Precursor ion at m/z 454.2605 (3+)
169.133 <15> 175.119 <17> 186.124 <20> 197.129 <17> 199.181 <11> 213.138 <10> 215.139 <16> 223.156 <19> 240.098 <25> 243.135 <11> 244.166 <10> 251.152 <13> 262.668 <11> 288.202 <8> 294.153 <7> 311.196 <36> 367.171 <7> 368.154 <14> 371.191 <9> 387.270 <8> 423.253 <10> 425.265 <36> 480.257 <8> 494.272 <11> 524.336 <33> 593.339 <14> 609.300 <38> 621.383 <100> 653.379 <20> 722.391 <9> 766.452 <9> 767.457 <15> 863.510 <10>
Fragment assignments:
- y5, 621.383
- b5-H2O, 609.300
- y3, 425.265
- y5 2+, 311.196
- y4, 524.336
- b2-NH3, 240.098
- y1, 175.119
- internal-PV, 197.129
- internal-IE-CO, 215.139
- internal-PV-CO, 169.133
- b3-NH3, 368.154
- internal-IE, 243.135
- y4 2+, 262.668
- y7, 863.510
- y3 2+, 213.138
- y7-H2O 2+, 423.253
- internal-QIE, 371.191
- b6-H2O, 722.391
- y2, 288.202
- b4-H2O, 480.257
- b3-H2O, 367.171
Proposed sequence: QQQIEIPVHIR - firm, 99%
PTMs: none
Calculated monoisotopic mass: 1359.7623 Da
Mass error: -1.9 ppm
Matched intensity: 74%
Stretches of unproven order: Q1-I4, E5-I6
Likely co-fragmented peptide: HLATAVIEHVLR/3 at m/z 453.60, with b2 251.152, y3 387.270, b5 494.272, b6 593.339, y6 766.452

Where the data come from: The study's record names Ramazzottius varieornatus and Hypsibius exemplaris. Digestion enzyme: trypsin. Instrument = Orbitrap Exploris 480; fragmentation = HCD.